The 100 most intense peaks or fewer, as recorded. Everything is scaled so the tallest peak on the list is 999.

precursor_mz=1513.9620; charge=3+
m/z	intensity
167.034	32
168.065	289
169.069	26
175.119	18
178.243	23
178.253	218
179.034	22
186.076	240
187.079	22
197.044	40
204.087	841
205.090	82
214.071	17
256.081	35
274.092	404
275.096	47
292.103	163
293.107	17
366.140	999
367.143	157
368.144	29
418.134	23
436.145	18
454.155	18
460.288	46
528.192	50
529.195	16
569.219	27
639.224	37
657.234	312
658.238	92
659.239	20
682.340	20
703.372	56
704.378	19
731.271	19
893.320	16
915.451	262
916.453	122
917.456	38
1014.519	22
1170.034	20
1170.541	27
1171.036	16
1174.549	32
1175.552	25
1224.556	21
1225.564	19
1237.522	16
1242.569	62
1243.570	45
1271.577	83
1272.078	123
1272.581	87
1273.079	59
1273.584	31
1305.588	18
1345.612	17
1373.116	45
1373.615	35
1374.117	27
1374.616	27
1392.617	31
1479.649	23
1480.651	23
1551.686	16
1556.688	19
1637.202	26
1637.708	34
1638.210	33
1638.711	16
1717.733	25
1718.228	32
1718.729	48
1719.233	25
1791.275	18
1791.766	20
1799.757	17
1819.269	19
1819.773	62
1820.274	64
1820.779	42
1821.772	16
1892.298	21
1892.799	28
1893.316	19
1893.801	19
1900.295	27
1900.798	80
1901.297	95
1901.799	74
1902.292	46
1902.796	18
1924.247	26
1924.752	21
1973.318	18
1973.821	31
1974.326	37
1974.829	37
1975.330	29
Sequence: GLTFQQN(HexNAc7Hex3NeuAc1)ASSMC(cam)VPDQDTAIR at M+2, 0.90
Modifications: an N-glycan of composition HexNAc7Hex3NeuAc1 on N7 and carbamidomethylation on C12 | Elemental formula: C181H293N37O93S2 | Explained intensity: 72% | Backbone bonds with an ion: 9 of 20 | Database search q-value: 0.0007 | Precursor neutral mass: 4538.864 Da (M+2 peak) | Order taken from the database: G1-A8, P14-D15, Q16-D17, T18-I20
Assigned peaks: y1 (175.12), y4 (460.29), y6 (703.37), y8 (915.45), y9 (1014.52), y10 (1174.55), y11 (1305.59), y12 (1392.62), y13 (1479.65), HexNAc-2H2O oxonium (168.07), HexNAc-H2O oxonium (186.08), HexNAc oxonium (204.09), NeuAc-H2O oxonium (274.09), NeuAc oxonium (292.10), HexHexNAc oxonium (366.14), Hex2HexNAc oxonium (528.19), HexHexNAcNeuAc oxonium (657.23), Y0++ (1170.03), Y1++ (1271.58), Y2++ (1373.12), HexNAc-2H2O oxonium 13C (169.07), HexNAc-H2O oxonium 13C (187.08), HexNAc oxonium 13C (205.09), NeuAc-H2O oxonium 13C (275.10), NeuAc oxonium 13C (293.11), HexHexNAc oxonium 13C (367.14), HexHexNAc oxonium 13C2 (368.14), Hex2HexNAc oxonium 13C (529.20), HexHexNAcNeuAc oxonium 13C (658.24), HexHexNAcNeuAc oxonium 13C2 (659.24), y6 13C (704.38), y8 13C (916.45), y8 13C2 (917.46), Y0++ 13C (1170.54), Y0++ 13C2 (1171.04), y10 13C (1175.55), Y1++ 13C (1272.08), Y1++ 13C2 (1272.58), Y1++ 13C3 (1273.08), Y2++ 13C (1373.62), Y2++ 13C2 (1374.12), Y2++ 13C3 (1374.62), y13 13C (1480.65)

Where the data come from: This sample is of Homo sapiens origin. The sample: material: blood plasma IgG; clinical group: healthy control. Proteins were cut into peptides with trypsin. Mass spectrometer Orbitrap Fusion Lumos, fragmentation HCD.